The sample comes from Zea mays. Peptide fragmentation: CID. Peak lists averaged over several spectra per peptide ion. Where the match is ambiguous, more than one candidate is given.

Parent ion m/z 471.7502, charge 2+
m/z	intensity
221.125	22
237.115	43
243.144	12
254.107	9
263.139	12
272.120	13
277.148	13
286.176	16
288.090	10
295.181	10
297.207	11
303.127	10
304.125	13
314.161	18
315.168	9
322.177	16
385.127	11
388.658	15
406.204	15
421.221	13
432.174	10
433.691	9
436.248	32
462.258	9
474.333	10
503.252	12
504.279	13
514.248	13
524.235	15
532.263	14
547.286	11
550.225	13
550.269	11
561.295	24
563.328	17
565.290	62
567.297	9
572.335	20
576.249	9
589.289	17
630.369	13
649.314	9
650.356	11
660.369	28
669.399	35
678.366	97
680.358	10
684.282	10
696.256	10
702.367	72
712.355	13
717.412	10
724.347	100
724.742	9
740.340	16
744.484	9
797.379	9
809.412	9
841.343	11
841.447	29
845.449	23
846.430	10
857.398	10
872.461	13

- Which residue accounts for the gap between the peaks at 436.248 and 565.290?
  The gap amounts to 129.042; the matching residue is glutamate (E) at residue mass 129.043.

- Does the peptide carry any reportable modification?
  The answer is no.

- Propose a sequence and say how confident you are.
  TYLEAAFK
Probability: 0.99
Alternative assignments: nothing close

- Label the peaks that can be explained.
  436.25 = y4 | 565.29 = y5 +E | 678.37 = y6 +L | 841.45 = y7 +Y | 421.22 = y7^2 | 649.31 = b6 | 277.15 = y2-NH3 | 547.29 = y5-H2O | 660.37 = y6-H2O | 237.12 = a2 | 254.11 = int(EAA-H2O) | 272.12 = int(EAA)

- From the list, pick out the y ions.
  y4, y5, y6 and y7.

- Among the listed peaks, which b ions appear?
  b6.

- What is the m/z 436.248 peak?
  The peak at m/z 436.248 is assigned to y4, which represents the last 4 residues (AAFK), charge 1+.